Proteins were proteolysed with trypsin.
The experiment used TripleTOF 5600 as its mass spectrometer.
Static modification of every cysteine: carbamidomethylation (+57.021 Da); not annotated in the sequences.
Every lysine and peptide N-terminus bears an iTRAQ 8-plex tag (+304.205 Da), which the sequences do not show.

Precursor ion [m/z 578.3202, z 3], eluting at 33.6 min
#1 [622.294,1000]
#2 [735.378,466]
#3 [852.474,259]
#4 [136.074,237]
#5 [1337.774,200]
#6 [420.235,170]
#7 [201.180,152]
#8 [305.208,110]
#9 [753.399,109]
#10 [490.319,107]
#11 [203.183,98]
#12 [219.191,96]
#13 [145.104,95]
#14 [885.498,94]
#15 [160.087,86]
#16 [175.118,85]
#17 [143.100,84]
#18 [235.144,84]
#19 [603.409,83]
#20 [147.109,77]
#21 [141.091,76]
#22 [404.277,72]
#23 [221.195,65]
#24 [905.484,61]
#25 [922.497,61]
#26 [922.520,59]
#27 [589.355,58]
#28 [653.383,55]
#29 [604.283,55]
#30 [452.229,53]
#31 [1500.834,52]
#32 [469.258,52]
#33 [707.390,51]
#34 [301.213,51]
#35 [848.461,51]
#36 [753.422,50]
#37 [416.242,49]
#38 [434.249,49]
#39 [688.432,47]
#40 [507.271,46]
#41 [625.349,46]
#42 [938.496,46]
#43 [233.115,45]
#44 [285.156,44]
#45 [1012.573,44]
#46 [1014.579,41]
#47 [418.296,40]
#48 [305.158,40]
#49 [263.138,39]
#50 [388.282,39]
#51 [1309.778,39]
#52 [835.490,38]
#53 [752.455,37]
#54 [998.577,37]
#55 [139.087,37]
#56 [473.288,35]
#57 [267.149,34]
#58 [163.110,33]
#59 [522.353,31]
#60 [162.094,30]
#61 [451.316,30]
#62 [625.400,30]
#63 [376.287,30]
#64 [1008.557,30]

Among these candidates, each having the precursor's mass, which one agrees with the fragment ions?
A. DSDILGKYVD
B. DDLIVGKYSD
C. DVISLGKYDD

DSDILGKYVD, choice A.

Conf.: very strong, 99%
Identified fragments:
136.074	Y immonium
233.115	y(2)
235.144	internal-YV-CO
263.138	internal-YV
305.208	tag ion
420.235	b(1)
434.249	y(5)-H2O^2+
507.271	b(2)
603.409	internal-LGK
604.283	b(3)-H2O
622.294	b(3)
735.378	b(4)
752.455	internal-GKYV
848.461	b(5)
885.498	y(5)
905.484	b(6)
998.577	y(6)
1309.778	a(7)
1337.774	b(7)
1500.834	b(8)